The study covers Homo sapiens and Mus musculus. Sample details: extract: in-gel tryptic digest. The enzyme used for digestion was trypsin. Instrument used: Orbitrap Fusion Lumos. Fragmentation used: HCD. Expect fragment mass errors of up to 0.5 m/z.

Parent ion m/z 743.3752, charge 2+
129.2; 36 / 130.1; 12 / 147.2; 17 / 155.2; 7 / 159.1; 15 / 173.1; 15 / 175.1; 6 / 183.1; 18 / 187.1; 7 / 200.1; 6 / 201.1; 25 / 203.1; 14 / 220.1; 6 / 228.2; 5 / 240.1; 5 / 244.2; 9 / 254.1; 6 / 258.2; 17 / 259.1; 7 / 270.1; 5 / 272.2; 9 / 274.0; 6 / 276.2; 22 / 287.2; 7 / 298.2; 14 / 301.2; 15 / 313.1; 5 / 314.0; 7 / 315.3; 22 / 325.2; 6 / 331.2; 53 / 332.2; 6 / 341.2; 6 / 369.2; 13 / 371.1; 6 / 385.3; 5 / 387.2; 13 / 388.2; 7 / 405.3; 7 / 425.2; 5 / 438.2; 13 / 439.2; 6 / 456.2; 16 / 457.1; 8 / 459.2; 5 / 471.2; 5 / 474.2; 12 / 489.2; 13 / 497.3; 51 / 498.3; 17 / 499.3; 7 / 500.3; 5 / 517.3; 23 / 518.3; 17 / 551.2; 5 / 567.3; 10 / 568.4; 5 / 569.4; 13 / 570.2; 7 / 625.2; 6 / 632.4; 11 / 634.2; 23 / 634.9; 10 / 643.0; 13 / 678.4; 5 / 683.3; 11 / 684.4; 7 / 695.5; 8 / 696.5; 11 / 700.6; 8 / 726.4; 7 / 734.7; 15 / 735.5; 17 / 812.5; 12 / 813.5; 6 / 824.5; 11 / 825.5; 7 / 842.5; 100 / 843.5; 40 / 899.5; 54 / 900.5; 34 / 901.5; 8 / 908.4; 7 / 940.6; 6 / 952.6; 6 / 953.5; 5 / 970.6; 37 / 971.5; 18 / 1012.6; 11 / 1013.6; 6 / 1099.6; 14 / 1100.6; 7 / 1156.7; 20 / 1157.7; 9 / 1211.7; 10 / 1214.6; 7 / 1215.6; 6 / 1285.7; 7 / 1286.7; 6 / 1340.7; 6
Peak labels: y1 = 147.2; y3 = 301.2; y5 = 497.3; y7 = 683.3; y8 = 812.5; y9 = 899.5; y10 = 1012.6; y11 = 1099.6; y13 = 1285.7; b2 = 201.1; b3 = 272.2; b4 = 387.2; b5 = 474.2; y1-H2O = 129.2; b2-H2O = 183.1; b3-H2O = 254.1; b4-H2O = 369.2; b5-H2O = 456.2; b6-H2O = 569.4; a2 = 173.1; y2 or a3 = 244.2; p-H2O²⁺ = 734.7; y5 13C = 498.3; y8 13C = 813.5; y9 13C = 900.5; y10 13C = 1013.6; y11 13C = 1100.6; y13 13C = 1286.7
Peptide call: (ac)-SAADSISESVPVGPK (prob. 30%); alternatively another sequence or form (prob. 70%)